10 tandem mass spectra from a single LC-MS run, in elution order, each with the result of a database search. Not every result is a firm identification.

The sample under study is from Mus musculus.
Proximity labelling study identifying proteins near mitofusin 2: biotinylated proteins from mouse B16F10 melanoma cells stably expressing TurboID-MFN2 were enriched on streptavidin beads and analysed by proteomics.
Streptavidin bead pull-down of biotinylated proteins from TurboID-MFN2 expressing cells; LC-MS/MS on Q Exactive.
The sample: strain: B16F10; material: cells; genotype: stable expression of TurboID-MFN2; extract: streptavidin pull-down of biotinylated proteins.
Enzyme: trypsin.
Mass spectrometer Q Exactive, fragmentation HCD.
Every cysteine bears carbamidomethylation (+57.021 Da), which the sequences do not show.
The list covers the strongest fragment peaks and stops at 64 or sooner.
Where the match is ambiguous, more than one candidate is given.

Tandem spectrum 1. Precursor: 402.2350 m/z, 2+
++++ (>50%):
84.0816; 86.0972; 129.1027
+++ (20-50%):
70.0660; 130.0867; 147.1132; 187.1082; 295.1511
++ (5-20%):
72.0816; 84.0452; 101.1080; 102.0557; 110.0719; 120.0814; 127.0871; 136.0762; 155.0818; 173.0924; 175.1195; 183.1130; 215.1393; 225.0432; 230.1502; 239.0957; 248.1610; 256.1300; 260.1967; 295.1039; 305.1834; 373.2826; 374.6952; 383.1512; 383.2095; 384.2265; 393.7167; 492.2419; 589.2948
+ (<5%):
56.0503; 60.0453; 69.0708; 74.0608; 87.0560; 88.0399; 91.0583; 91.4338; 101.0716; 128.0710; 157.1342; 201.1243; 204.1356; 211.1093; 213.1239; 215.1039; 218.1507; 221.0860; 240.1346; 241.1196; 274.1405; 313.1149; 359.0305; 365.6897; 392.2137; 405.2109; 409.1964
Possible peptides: none found
Precursor neutral mass: 802.455 Da

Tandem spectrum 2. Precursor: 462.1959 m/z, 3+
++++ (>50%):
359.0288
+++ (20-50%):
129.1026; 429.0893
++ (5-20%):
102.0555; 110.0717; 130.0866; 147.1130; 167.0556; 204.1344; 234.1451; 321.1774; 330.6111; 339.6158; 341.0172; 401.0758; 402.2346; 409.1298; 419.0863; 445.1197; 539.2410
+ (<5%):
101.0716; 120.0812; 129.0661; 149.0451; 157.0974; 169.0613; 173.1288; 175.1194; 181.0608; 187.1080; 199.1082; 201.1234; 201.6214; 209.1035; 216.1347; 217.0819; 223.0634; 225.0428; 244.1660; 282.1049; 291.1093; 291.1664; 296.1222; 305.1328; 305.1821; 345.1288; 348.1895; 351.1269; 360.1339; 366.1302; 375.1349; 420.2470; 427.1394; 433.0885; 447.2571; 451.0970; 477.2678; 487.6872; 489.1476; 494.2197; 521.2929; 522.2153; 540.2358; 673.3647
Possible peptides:
1. ECHLNADTVSSK + an aluminium ion in place of three protons (+23.958 Da) (site open) 90%
Protein: AP-2 complex subunit beta (Ap2b1, Q9DBG3)
Protein's organism: Mus musculus
Precursor neutral mass: 1383.566 Da
What each peak is:
110.0717	immonium H
129.1026	y1-H2O
130.0866	y1-NH3
147.1130	y1
201.6214	y4-H2O++
216.1347	y2-H2O
234.1451	y2
321.1774	y3
330.6111	b5-H2O++
339.6158	b5++
366.1302	b6-H2O++
375.1349	b6++
402.2346	y4-H2O
420.2470	y4
433.0885	b3-H2O
451.0970	b3
521.2929	y5

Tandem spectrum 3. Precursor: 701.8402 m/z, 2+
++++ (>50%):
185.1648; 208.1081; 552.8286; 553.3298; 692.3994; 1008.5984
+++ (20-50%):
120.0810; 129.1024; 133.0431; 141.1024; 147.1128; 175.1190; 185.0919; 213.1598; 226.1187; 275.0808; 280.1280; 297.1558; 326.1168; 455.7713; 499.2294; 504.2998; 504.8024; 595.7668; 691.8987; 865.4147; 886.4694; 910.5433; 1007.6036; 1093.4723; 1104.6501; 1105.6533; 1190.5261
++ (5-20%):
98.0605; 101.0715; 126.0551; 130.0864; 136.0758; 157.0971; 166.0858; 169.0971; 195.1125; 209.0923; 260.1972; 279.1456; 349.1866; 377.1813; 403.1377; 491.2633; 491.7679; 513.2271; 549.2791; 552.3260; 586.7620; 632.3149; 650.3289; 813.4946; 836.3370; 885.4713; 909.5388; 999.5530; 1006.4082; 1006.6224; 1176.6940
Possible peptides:
1. VLPSGIGHTTNCF 65%
2. anything else 35%
Precursor neutral mass: 1401.666 Da
What each peak is:
120.0810	immonium F
133.0431	immonium C(cam)
166.0858	y1
185.1648	a2
213.1598	b2
326.1168	y2
586.7620	y11-H2O++
595.7668	y11++
836.3370	y7
1093.4723	y10
1190.5261	y11

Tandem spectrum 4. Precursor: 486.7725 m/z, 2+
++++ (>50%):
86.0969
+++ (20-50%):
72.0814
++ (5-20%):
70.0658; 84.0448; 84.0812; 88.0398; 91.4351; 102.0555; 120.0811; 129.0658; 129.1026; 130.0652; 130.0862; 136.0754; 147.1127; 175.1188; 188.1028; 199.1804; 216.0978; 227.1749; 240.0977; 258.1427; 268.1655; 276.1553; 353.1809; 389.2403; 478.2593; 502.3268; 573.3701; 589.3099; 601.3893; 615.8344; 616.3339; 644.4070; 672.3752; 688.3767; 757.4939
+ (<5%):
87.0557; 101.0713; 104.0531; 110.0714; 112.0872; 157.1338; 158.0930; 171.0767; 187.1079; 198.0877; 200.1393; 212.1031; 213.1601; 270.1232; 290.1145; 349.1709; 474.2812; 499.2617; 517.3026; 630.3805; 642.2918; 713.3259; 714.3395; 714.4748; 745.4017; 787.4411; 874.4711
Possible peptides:
1. NLRDWLR 55%
2. anything else 45%
Precursor neutral mass: 971.530 Da
What each peak is:
86.0969	immonium L/I
87.0557	a1
88.0398	immonium D
112.0872	immonium R-NH3
158.0930	y1-NH3
175.1188	y1
200.1393	a2
474.2812	y3
478.2593	prec-NH3++
499.2617	b4
589.3099	y4

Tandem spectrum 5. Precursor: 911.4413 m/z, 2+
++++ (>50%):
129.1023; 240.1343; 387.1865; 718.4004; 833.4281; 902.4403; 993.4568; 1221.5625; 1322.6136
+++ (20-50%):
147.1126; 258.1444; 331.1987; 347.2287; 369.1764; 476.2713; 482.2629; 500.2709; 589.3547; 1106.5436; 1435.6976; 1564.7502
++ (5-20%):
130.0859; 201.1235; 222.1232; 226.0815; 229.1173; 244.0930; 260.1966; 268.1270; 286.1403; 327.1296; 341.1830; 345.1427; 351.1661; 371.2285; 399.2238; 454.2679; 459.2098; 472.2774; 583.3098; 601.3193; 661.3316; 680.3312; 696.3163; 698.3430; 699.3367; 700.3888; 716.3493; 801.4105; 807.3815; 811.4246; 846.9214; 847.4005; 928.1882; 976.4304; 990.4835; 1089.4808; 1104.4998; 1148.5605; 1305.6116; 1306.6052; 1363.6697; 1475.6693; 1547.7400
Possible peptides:
1. EKEITDLCN[Deamidated]ELESLK 99%
PTMs: deamidation on N9
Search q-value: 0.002
Precursor neutral mass: 1820.868 Da
What each peak is:
129.1023	y1-H2O
130.0859	y1-NH3
147.1126	y1
201.1235	internal SL
229.1173	internal DL
240.1343	b2-H2O
258.1444	b2
260.1966	y2
347.2287	y3
369.1764	b3-H2O
371.2285	internal KEI
387.1865	b3
459.2098	internal EITD
472.2774	a4
476.2713	y4
482.2629	b4-H2O
500.2709	b4
583.3098	b5-H2O
589.3547	y5
601.3193	b5
700.3888	y6-H2O
716.3493	b6
718.4004	y6
811.4246	b7-H2O
833.4281	y7
846.9214	y14++
902.4403	prec-H2O++
976.4304	y8-NH3
993.4568	y8
1106.5436	y9
1221.5625	y10
1322.6136	y11
1435.6976	y12
1475.6693	b12
1564.7502	y13

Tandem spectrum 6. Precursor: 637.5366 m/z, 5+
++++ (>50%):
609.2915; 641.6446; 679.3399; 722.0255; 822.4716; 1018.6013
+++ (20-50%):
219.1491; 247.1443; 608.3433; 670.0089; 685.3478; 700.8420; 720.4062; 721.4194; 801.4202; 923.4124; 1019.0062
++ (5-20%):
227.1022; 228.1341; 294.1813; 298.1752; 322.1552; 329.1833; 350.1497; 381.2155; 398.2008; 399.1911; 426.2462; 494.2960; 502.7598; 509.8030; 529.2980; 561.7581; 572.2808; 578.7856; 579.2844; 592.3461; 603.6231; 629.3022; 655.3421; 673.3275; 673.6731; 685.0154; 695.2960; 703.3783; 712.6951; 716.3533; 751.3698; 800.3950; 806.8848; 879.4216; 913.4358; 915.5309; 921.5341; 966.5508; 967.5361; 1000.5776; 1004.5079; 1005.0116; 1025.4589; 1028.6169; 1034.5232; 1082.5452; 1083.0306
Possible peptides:
1. AGRGETTKPEEGTERPEPIQPVTLNLSFK at M+2 98%
PTMs: none
Protein: Selenocysteine-specific elongation factor (Eefsec, Q9JHW4)
Protein's organism: Mus musculus
Precursor neutral mass: 3182.647 Da (M+2 peak)
What each peak is:
227.1022	internal PE
228.1341	internal LN
294.1813	y2
298.1752	internal PVT
329.1833	internal TLN
381.2155	y3
494.2960	y4
509.8030	y9++
572.2808	b6
578.7856	b11++
579.2844	b11++ 13C
608.3433	y5
609.2915	b17+++
641.6446	b18+++
673.3275	b7
679.3399	b19+++
721.4194	y6
722.0255	b20+++
800.3950	b15++
801.4202	b8
822.4716	y7
913.4358	b17++
921.5341	y8
1000.5776	y9-H2O
1018.6013	y9
1082.5452	b20++

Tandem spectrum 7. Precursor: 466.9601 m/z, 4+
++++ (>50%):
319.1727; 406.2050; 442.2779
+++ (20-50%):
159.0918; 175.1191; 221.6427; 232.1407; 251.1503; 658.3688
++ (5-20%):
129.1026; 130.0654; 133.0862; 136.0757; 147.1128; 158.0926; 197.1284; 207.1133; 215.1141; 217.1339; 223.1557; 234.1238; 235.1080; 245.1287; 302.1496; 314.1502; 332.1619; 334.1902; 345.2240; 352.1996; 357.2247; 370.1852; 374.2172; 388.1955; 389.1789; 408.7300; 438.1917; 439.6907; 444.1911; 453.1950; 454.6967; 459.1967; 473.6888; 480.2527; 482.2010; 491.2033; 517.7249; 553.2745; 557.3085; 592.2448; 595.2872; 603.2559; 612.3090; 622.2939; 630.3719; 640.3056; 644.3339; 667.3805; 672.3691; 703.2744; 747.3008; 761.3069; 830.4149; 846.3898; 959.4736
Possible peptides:
1. LHTQDQFSPFSFSSGR with an aluminium ion in place of three protons (+23.958 Da); the site is not settled 90%
Protein: Methylcrotonoyl-CoA carboxylase subunit alpha, mitochondrial (Mccc1, Q99MR8)
Protein's organism: Mus musculus
Precursor neutral mass: 1863.811 Da
What each peak is:
158.0926	y1-NH3
175.1191	y1
207.1133	internal FS-CO
215.1141	y2-NH3
217.1339	internal PF-CO
223.1557	a2
232.1407	y2
235.1080	internal FS
245.1287	internal PF
251.1503	b2
302.1496	y3-NH3
314.1502	internal FSP-H2O
319.1727	y3
332.1619	internal FSP
334.1902	b3-H2O
352.1996	b3
388.1955	y4-H2O
389.1789	y4-NH3
406.2050	y4
480.2527	b4
482.2010	b8-H2O++
491.2033	b8++
553.2745	y5
622.2939	y6-H2O
640.3056	y6
747.3008	b6

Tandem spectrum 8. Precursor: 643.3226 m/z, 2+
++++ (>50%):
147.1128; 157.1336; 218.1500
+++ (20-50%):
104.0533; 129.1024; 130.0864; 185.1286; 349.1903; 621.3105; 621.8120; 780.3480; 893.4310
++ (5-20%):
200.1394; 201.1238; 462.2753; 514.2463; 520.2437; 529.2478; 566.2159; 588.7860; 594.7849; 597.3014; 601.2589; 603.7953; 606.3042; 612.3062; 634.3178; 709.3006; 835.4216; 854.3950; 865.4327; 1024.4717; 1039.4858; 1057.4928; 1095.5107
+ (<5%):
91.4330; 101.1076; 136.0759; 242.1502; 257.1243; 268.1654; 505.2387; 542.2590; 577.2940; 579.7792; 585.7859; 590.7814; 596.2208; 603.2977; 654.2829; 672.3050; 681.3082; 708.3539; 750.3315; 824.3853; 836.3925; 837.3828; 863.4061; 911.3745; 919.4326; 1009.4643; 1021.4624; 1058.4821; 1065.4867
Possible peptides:
1. AITGASLADIMAK and an aluminium ion in place of three protons (+23.958 Da), position not fixed by the fragments 90%
Protein: Large ribosomal subunit protein eL24 (Rpl24, Q8BP67)
Protein's organism: Mus musculus
Precursor neutral mass: 1284.631 Da
What each peak is:
101.1076	immonium K
104.0533	immonium M
129.1024	y1-H2O
130.0864	y1-NH3
147.1128	y1
157.1336	a2
185.1286	b2
200.1394	y2-H2O
201.1238	y2-NH3
218.1500	y2
268.1654	b3-H2O
349.1903	y3
462.2753	y4
542.2590	y11-H2O++
601.2589	y5
634.3178	prec-H2O++
654.2829	y6-H2O
854.3950	y8-H2O

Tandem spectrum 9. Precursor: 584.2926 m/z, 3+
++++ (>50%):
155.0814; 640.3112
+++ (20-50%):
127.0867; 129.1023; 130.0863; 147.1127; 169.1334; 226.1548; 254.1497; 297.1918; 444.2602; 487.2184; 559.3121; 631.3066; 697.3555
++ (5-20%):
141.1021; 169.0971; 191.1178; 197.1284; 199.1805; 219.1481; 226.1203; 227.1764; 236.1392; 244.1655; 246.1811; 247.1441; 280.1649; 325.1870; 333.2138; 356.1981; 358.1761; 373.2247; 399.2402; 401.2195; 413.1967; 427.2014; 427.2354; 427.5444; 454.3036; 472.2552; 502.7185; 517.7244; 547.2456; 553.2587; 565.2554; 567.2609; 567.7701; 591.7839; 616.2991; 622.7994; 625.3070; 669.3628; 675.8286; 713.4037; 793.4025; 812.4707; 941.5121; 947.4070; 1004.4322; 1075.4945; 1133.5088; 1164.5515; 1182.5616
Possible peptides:
1. GPVFAPPYEPLPESVK plus an aluminium ion in place of three protons (+23.958 Da), site not determined 90%
Protein: DNA topoisomerase 1 (Top1, Q04750)
Protein's organism: Mus musculus
Precursor neutral mass: 1749.856 Da
What each peak is:
127.0867	a2
129.1023	y1-H2O
130.0863	y1-NH3
141.1021	internal AP-CO
147.1127	y1
155.0814	b2
169.0971	internal AP
169.1334	internal PV-CO
197.1284	internal PV
219.1481	internal VF-CO
226.1548	a3
236.1392	b3-H2O
246.1811	y2
247.1441	internal VF
254.1497	b3
333.2138	y3
358.1761	internal PPY
373.2247	a4
401.2195	b4
444.2602	a5
472.2552	b5
559.3121	y5
591.7839	y10++
631.3066	y11-H2O++
640.3112	y11++
675.8286	y12++
1164.5515	y10-H2O
1182.5616	y10

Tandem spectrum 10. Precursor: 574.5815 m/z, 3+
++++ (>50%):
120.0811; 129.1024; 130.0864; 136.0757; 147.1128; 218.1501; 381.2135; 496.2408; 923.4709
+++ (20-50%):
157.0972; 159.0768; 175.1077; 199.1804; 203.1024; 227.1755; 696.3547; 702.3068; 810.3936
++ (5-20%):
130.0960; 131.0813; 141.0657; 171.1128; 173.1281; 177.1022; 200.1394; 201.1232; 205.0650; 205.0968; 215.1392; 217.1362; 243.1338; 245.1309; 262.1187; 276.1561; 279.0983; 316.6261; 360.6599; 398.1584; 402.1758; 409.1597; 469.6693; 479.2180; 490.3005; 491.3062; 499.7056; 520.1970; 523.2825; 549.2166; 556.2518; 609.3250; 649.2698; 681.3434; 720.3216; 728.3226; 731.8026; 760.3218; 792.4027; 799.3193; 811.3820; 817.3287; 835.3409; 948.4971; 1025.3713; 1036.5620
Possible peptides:
1. TTGFGM[Oxidation]IYDSLDYAK, carrying an aluminium ion in place of three protons (+23.958 Da) at an undetermined site 90%
Protein: Small ribosomal subunit protein eS24 (Rps24, P62849)
Protein's organism: Mus musculus
Precursor neutral mass: 1720.723 Da
What each peak is:
120.0811	immonium F
129.1024	y1-H2O
130.0864	y1-NH3
131.0813	internal TG-CO
136.0757	immonium Y
141.0657	internal TG-H2O
147.1128	y1
159.0768	internal TG
175.1077	a2
177.1022	internal GF-CO
200.1394	y2-H2O
201.1232	y2-NH3
203.1024	b2
205.0650	internal GM[Oxidation]
205.0968	internal GF
218.1501	y2
262.1187	internal GFG
279.0983	internal DY
381.2135	y3
479.2180	y4-NH3
496.2408	y4
499.7056	y8++
556.2518	y9++
609.3250	y5
649.2698	y11-H2O++
696.3547	y6
728.3226	y13-CH4SO++
760.3218	y13++
817.3287	y7-H2O
835.3409	y7